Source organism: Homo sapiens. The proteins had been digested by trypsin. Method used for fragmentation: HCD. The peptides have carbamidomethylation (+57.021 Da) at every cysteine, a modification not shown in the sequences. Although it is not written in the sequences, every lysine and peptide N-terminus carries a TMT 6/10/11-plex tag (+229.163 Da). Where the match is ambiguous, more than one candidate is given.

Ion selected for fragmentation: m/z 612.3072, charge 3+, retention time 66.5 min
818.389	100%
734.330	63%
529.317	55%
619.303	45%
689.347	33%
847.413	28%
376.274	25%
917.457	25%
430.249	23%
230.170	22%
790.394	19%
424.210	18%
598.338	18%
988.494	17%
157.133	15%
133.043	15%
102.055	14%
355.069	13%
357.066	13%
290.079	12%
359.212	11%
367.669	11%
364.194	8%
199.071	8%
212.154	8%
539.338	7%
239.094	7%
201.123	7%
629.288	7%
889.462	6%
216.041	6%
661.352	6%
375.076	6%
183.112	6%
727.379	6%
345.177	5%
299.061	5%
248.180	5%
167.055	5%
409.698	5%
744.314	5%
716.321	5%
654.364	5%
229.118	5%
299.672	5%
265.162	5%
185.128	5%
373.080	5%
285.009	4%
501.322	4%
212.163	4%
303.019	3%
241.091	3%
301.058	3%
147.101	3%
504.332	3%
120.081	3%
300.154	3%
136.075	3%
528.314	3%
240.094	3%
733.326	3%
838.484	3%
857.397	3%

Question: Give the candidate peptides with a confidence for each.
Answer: EAVCEVALDY[Phospho]K, probability 99%

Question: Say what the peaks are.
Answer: 818.389 -> b5+, 734.330 -> y3+, 529.317 -> b3+, 619.303 -> y2+, 689.347 -> b4+, 847.413 -> y4+, 376.274 -> y1+, 917.457 -> b6+, 430.249 -> b2+, 230.170 -> whole tag, 790.394 -> a5+, 424.210 -> y4++, 988.494 -> b7+, 157.133 -> internal AL-CO, 133.043 -> immonium C(cam), 102.055 -> immonium E, 290.079 -> internal CE, 359.212 -> b1+, 367.669 -> y3++, 201.123 -> internal EV-CO, 889.462 -> a6+, 216.041 -> immonium Y(ph), 661.352 -> a4+, 716.321 -> y3-H2O+, 229.118 -> internal EV, 185.128 -> internal AL, 501.322 -> a3+, 300.154 -> internal EVA, 136.075 -> immonium Y

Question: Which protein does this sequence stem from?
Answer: Spectrin beta chain, non-erythrocytic 1 (SPTBN1, Q01082), residues 2259 to 2269.

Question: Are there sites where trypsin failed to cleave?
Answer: None were missed.

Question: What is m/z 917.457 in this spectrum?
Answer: Assignment for m/z 917.457: b6+, i.e. the first 6 residues (EAVCEV), charge 1+.

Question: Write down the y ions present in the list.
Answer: y1, y2, y3 and y4.